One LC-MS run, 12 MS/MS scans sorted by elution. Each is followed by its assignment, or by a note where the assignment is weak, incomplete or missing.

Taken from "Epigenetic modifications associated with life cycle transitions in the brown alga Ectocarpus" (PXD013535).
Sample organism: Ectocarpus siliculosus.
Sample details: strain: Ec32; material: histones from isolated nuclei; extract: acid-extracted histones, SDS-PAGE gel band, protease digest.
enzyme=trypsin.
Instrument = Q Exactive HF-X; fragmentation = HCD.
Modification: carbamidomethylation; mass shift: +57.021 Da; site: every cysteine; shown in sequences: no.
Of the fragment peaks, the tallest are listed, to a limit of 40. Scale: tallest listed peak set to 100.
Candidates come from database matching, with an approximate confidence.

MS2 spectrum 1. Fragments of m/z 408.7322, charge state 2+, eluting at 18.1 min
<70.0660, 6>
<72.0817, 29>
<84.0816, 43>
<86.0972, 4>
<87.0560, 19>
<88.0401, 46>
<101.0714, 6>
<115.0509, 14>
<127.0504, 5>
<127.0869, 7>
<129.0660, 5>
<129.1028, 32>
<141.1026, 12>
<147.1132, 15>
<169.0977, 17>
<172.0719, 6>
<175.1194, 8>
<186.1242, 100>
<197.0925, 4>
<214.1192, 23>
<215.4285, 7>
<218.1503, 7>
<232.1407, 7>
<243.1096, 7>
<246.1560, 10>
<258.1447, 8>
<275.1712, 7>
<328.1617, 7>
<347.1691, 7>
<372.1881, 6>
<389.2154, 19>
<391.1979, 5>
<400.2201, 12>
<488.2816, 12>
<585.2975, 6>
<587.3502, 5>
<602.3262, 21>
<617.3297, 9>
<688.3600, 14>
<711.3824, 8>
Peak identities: {"175.1194": "y1 +R", "246.1560": "y2 +A", "488.2816": "y4 +LE", "617.3297": "y5 +E", "688.3600": "y6 +A", "400.2201": "precursor-NH3(2+)", "84.0816": "immonium K-NH3", "86.0972": "immonium L/I"}
Top hit: KAELEAR [90%]
Theoretical neutral mass: 815.4501 Da | Share of listed intensity explained: 19%

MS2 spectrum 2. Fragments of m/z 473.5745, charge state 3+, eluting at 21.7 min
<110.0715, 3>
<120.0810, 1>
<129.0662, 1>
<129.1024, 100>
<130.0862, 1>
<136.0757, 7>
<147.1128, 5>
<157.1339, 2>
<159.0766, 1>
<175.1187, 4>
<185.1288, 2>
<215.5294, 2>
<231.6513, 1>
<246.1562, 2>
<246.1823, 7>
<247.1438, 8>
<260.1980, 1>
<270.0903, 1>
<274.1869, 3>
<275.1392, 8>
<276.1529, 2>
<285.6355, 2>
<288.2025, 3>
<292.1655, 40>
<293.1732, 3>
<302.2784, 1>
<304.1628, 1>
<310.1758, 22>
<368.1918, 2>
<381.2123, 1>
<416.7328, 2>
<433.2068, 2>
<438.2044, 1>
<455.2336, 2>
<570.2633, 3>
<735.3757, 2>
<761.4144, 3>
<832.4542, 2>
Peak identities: {"175.1187": "y1 +R", "304.1628": "y2 +E", "433.2068": "y3 +E", "570.2633": "y4 +H", "285.6355": "y4(2+)", "735.3757": "b6", "368.1918": "b6(2+)", "276.1529": "b2-H2O", "110.0715": "immonium H"}
Top hit: HRPVMNLHEER isolated at M+1 [65%]

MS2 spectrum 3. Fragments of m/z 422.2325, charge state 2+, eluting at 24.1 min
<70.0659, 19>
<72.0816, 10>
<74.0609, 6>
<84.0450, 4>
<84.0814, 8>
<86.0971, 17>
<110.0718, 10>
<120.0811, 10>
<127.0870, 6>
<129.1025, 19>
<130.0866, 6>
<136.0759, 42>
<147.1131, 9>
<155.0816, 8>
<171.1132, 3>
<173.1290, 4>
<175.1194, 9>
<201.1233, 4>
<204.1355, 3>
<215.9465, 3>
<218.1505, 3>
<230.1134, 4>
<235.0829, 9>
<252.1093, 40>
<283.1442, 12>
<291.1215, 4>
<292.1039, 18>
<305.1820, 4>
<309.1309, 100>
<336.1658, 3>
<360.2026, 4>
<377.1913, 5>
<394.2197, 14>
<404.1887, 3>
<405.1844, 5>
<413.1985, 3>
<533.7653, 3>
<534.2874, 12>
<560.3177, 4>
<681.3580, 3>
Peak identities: {"147.1131": "y1 +K", "204.1355": "y2 +G", "413.1985": "b4", "129.1025": "y1-H2O", "130.0866": "y1-NH3", "171.1132": "a2", "70.0659": "immonium P", "72.0816": "immonium V", "74.0609": "immonium T", "84.0450": "immonium Q-NH3", "84.0814": "immonium K-NH3"}
Top hit: PTVDVQGK [50%]

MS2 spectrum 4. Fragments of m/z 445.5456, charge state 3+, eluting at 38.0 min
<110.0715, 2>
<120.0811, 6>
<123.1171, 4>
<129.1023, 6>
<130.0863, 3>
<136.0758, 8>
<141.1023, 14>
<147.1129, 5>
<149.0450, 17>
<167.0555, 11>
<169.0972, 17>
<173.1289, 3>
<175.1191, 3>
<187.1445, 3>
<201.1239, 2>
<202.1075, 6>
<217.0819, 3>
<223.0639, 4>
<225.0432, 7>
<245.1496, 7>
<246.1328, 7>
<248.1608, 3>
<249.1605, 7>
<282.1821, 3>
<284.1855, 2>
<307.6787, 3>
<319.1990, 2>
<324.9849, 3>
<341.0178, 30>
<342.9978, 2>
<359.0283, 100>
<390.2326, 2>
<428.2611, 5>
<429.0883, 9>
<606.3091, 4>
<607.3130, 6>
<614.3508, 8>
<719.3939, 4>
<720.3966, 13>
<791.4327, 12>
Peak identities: {"175.1191": "y1 +R", "428.2611": "y4 +PGV", "217.0819": "a2", "120.0811": "immonium F"}
Top hit: DEEEEKFPGVR [40%]

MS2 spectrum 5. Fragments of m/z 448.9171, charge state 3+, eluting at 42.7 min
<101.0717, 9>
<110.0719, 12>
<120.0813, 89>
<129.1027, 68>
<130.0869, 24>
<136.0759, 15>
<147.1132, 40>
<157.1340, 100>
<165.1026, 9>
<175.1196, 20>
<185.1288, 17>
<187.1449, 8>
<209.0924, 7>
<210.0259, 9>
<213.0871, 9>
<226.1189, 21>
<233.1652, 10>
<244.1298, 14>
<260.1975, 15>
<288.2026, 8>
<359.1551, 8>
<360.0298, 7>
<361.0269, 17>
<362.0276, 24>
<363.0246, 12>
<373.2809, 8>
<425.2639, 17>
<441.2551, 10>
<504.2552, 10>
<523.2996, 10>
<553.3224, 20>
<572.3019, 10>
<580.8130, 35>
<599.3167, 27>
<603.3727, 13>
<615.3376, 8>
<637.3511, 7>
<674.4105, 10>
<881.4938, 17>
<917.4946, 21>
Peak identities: {"147.1132": "y1 +K", "260.1975": "y2 +L", "373.2809": "y3 +L", "187.1449": "y3(2+)", "603.3727": "y5 +TE", "674.4105": "y6 +A", "917.4946": "y8 +N(+0.98)Q", "523.2996": "y9(2+) +K", "580.8130": "y10(2+) +D", "637.3511": "y11(2+) +I", "185.1288": "b2 +AI", "129.1027": "y1-H2O", "130.0869": "y1-NH3", "572.3019": "y10-NH3(2+)", "157.1340": "a2", "244.1298": "int(DK)", "359.1551": "int(DKN(+0.98))", "101.0717": "immonium Q"}
Top hit: AIDKN(+0.98)QATELLK [65%]; else AIDKNQ(+0.98)ATELLK [35%]
These differ only in where the modification sits.
Species: Ectocarpus siliculosus

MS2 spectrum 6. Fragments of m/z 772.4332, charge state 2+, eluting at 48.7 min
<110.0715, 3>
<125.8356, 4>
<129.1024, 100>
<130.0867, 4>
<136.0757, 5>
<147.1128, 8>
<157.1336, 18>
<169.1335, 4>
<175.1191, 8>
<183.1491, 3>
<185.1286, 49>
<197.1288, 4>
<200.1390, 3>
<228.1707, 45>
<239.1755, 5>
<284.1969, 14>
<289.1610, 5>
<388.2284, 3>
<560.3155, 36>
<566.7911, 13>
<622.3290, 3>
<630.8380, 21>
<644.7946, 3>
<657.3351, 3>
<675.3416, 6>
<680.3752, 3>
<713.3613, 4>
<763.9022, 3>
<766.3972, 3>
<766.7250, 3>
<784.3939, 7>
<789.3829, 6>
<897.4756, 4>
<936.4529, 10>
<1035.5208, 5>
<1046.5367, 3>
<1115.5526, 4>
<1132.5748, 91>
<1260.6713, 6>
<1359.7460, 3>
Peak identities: {"175.1191": "y1 +R", "560.3155": "y5", "675.3416": "y6 +N(+0.98)", "789.3829": "y7 +N", "936.4529": "y8 +F", "1035.5208": "y9 +V", "1132.5748": "y10 +P", "566.7911": "y10(2+)", "1260.6713": "y11 +K", "630.8380": "y11(2+)", "1359.7460": "y12 +V", "680.3752": "y12(2+)", "185.1286": "b2 +AI", "284.1969": "b3 +V", "657.3351": "y6-H2O", "1115.5526": "y10-NH3", "622.3290": "y11-NH3(2+)", "157.1336": "a2", "169.1335": "int(PV-CO)", "197.1288": "int(PV)", "228.1707": "int(VK)"}
Top hit: AIVKPVFNN(+0.98)GISQR [99%]
Theoretical neutral mass: 1542.8518 Da | Share of listed intensity explained: 67% | Species: Ectocarpus siliculosus

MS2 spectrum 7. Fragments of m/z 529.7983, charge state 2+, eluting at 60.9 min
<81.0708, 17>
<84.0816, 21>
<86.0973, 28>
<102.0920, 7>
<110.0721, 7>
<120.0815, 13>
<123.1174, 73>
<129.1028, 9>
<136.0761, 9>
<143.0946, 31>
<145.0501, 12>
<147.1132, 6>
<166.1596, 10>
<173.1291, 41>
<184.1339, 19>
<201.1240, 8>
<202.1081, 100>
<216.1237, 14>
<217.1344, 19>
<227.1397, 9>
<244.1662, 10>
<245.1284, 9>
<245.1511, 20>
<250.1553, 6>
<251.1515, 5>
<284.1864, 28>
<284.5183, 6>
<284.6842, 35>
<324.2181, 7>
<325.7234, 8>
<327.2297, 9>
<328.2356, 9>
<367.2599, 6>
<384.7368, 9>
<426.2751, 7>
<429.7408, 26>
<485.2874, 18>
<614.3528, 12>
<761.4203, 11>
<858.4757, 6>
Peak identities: {"147.1132": "y1 +K", "244.1662": "y2 +P", "614.3528": "y5 +LEQ", "761.4203": "y6 +F", "858.4757": "y7 +P", "429.7408": "y7(2+)", "201.1240": "b2 +SI", "129.1028": "y1-H2O", "227.1397": "y2-NH3", "173.1291": "a2", "84.0816": "immonium K-NH3", "86.0973": "immonium L/I", "120.0815": "immonium F"}
Top hit: SIPFLEQPK [99%]
Theoretical neutral mass: 1057.5808 Da | Share of listed intensity explained: 28% | Species: Ectocarpus siliculosus

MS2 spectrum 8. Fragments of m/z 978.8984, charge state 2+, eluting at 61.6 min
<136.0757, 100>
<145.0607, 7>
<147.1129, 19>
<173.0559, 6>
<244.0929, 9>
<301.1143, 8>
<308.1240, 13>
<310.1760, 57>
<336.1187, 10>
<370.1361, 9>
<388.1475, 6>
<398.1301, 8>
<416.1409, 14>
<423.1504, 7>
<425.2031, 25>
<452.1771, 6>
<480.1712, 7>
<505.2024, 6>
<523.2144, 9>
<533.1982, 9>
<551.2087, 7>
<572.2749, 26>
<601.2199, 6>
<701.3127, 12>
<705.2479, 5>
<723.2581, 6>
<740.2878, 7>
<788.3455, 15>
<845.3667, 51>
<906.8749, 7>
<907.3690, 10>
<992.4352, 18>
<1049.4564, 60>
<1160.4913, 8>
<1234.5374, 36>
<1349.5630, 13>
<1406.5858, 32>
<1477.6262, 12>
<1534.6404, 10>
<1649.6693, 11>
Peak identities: {"147.1129": "y1 +K", "310.1760": "y2 +Y", "425.2031": "y3 +D", "572.2749": "y4 +F", "701.3127": "y5 +E", "788.3455": "y6 +S", "845.3667": "y7 +G", "992.4352": "y8 +F", "1049.4564": "y9 +G", "1234.5374": "y11 +GQ", "1349.5630": "y12 +D", "1406.5858": "y13 +G", "1477.6262": "y14 +A", "1534.6404": "y15 +G", "1649.6693": "y16 +N(+0.98)", "906.8749": "y17(2+) +Y", "145.0607": "b2 +SG", "308.1240": "b3 +Y", "423.1504": "b4 +N(+0.98)", "480.1712": "b5 +G", "551.2087": "b6 +A", "723.2581": "b8 +GD", "1160.4913": "y10-NH3", "533.1982": "b6-H2O", "705.2479": "b8-H2O", "452.1771": "a5", "523.2144": "a6", "173.0559": "int(N(+0.98)G)", "244.0929": "int(N(+0.98)GA)", "301.1143": "int(DGQ)", "336.1187": "int(GYN(+0.98))", "136.0757": "immonium Y", "907.3690": "y17(2+) 13C"}
Top hit: SGYN(+0.98)GAGDGQGFGSEFDYK [99%]
Theoretical neutral mass: 1955.7810 Da | Share of listed intensity explained: 92% | Species: Ectocarpus siliculosus

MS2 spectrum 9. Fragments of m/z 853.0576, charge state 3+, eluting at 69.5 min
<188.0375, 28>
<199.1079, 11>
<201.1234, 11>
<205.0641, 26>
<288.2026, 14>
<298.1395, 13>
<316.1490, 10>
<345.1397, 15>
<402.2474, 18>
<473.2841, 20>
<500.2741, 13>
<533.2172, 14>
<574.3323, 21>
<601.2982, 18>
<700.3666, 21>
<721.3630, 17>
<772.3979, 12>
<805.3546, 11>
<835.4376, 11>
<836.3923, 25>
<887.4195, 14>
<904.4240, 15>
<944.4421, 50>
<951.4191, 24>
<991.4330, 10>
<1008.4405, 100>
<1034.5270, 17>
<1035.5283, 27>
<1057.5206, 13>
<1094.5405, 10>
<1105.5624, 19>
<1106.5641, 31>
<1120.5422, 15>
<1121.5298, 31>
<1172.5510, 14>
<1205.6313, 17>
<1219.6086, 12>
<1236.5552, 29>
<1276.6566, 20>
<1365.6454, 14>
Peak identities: {"288.2026": "y2 +LR", "402.2474": "y3 +N", "473.2841": "y4 +A", "574.3323": "y5 +T", "721.3630": "y6 +M(+15.99)", "836.3923": "y7 +D", "951.4191": "y8 +D", "1008.4405": "y9 +G", "1121.5298": "y10 +L", "1236.5552": "y11 +D", "805.3546": "b7", "904.4240": "b8 +V", "772.3979": "y7-CH4SO", "887.4195": "y8-CH4SO", "944.4421": "y9-CH4SO", "1057.5206": "y10-CH4SO", "1172.5510": "y11-CH4SO", "199.1079": "int(PT)", "201.1234": "int(SL)", "345.1397": "int(TQD)"}
Top hit: GMPTSLW(+31.99)VSTTQDLGDDM(+15.99)TANLR [55%]; else GM(+31.99)PTSLWVSTTQDLGDDM(+15.99)TANLR [30%]
These differ only in where the modification sits.
Species: Ectocarpus siliculosus

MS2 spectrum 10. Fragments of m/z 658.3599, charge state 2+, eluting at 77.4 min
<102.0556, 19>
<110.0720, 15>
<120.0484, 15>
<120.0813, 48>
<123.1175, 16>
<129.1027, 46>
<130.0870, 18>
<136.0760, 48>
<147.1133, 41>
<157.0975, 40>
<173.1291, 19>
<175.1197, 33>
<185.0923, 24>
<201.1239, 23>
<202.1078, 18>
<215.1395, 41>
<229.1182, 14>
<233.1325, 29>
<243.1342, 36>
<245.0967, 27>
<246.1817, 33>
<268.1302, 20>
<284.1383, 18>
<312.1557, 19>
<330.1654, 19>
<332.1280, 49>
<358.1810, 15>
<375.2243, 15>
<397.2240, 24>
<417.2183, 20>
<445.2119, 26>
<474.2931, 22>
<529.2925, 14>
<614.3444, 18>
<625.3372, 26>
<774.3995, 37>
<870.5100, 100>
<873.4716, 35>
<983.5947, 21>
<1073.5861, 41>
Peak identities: {"147.1133": "y1 +K", "246.1817": "y2 +V", "375.2243": "y3 +E", "474.2931": "y4 +V", "870.5100": "y7 +PWI", "983.5947": "y8 +L", "614.3444": "y10(2+) +PM(+15.99)", "185.0923": "b2 +SP", "332.1280": "b3 +M(+15.99)", "445.2119": "b4 +L", "129.1027": "y1-H2O", "130.0870": "y1-NH3", "268.1302": "b3-CH4SO", "157.0975": "a2", "417.2183": "a4", "358.1810": "int(PM(+15.99)L)", "397.2240": "int(LPW)", "625.3372": "int(PWIVE)", "102.0556": "immonium E"}
Top hit: SPM(+15.99)LPWIVEVK isolated at M+1 [99%]
Theoretical neutral mass: 1313.7053 Da | Share of listed intensity explained: 51% | Species: Ectocarpus siliculosus

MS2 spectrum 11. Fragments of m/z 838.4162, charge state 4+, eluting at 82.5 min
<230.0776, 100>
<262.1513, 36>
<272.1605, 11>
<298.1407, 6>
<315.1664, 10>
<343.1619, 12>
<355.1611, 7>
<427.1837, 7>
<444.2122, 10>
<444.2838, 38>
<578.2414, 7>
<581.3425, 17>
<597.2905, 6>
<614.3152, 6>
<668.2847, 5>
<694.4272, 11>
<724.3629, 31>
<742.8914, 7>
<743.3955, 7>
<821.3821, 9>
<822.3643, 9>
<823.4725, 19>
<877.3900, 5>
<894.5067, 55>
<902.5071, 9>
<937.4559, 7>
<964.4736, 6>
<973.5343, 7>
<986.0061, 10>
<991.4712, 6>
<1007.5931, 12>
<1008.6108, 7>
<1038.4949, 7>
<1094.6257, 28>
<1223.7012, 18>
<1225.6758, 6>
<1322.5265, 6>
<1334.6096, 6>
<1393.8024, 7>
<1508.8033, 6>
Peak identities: {"444.2838": "y4", "581.3425": "y5 +H", "694.4272": "y6 +I", "823.4725": "y7 +E", "894.5067": "y8 +A", "1007.5931": "y9 +I", "1094.6257": "y10 +S", "1508.8033": "y14", "986.0061": "y18(2+)", "230.0776": "b2 +NN(+0.98)", "343.1619": "b3 +I", "444.2122": "b4 +T", "614.3152": "b6 +GL", "991.4712": "b9 +VDY", "427.1837": "b4-NH3", "597.2905": "b6-NH3", "315.1664": "a3", "272.1605": "int(ITG)"}
Top hit: NN(+0.98)ITGLVDYM(+15.99)KNPTTYDGLESIAEIHPSIK [65%]; else N(+0.98)NITGLVDYM(+15.99)KNPTTYDGLESIAEIHPSIK [25%]
These differ only in where the modification sits.
Species: Ectocarpus siliculosus

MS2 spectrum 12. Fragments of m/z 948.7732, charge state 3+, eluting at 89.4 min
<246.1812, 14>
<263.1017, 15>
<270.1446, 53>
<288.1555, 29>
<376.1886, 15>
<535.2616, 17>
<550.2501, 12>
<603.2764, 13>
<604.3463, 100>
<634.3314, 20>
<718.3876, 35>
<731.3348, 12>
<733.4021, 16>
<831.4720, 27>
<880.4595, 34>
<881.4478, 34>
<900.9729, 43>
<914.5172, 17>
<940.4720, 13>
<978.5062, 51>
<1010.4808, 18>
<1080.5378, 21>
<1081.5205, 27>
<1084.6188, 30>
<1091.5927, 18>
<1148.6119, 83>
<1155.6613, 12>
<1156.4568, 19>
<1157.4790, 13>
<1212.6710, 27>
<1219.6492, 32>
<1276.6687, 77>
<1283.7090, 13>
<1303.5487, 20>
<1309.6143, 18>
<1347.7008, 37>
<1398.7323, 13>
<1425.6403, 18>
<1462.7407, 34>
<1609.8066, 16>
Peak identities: no assignments
Top hit: no reliable match